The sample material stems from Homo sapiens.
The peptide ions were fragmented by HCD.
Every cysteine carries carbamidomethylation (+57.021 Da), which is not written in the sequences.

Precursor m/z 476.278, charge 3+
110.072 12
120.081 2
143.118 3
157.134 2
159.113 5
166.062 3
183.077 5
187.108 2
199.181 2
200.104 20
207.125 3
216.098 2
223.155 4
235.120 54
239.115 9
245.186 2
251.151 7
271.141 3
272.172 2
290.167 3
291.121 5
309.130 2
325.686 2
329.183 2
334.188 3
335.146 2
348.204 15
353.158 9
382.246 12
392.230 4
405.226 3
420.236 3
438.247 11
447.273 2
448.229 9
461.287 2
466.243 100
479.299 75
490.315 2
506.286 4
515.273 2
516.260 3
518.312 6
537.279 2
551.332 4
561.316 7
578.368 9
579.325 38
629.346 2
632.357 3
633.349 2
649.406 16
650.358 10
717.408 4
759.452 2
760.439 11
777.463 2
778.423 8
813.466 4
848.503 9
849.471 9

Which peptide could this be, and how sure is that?
HTNIIAQAVPHIL (high, 99%)

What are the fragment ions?
245.19 y2, 382.25 y3, 479.30 y4, 578.37 y5, 649.41 y6, 777.46 y7, 848.50 y8, 239.12 b2, 353.16 b3, 466.24 b4, 579.33 b5, 290.17 b5^2, 650.36 b6, 325.69 b6^2, 778.42 b7, 461.29 y4-H2O, 760.44 y7-NH3, 335.15 b3-H2O, 448.23 b4-H2O, 561.32 b5-H2O, 632.36 b6-H2O, 438.25 a4, 551.33 a5, 200.10 internal AQ, 207.13 internal PH-CO, 216.10 internal TN, 223.16 internal HI-CO, 235.12 internal PH, 251.15 internal HI, 271.14 internal AQA, 329.18 internal TNI, 334.19 internal VPH, 348.20 internal PHI, 405.23 internal AVPH, 447.27 internal VPHI, 110.07 imm(H)

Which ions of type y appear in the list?
y2, y3, y4, y5, y6, y7 and y8.